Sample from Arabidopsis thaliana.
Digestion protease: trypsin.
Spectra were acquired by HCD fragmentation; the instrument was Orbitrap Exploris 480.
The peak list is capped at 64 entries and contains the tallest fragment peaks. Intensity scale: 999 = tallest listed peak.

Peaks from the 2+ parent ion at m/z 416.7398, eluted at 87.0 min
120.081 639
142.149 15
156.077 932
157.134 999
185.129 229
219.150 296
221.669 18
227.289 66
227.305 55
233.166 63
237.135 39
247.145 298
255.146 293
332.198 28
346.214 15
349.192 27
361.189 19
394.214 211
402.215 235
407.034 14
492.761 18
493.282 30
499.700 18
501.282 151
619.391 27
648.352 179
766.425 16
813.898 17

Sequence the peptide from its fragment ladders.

For the precursor at m/z 416.7398 in charge state 2+, the neutral mass is 831.465 Da.

Take water plus a proton (19.018) as the start and read the y series from the C-terminus:
y1 156.077: +137.059 = H
y2 255.146: +99.069 = V
y3 402.215: +147.069 = F
y4 501.282: +99.067 = V
y5 648.352: +147.070 = F
Taking the last y ion from MH+ leaves 184.12 = possibly A + L/I

From the N-terminus, the b series, with one proton (1.007) as its origin:
b2 185.129: +184.122 = possibly A + L/I
b3 332.198: +147.069 = F

So far the sequence reads [184.122]FVFVH, with masses in place of the unread parts.

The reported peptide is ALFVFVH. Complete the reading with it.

The gap of 184.122 is AL, calculated 184.121.
Total: 831.464 Da calculated, 831.465 Da from the precursor.

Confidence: 99%
Assigned peaks: 157.134 a2, 156.077 y1, 120.081 immonium F, 247.145 internal-FV, 219.150 internal-FV-28, 255.146 y2, 402.215 y3, 185.129 b2, 394.214 internal-FVF, 648.352 y5, 501.282 y4, 237.135 y2-18, 493.282 internal-FVFV, 332.198 b3, 346.214 internal-VFV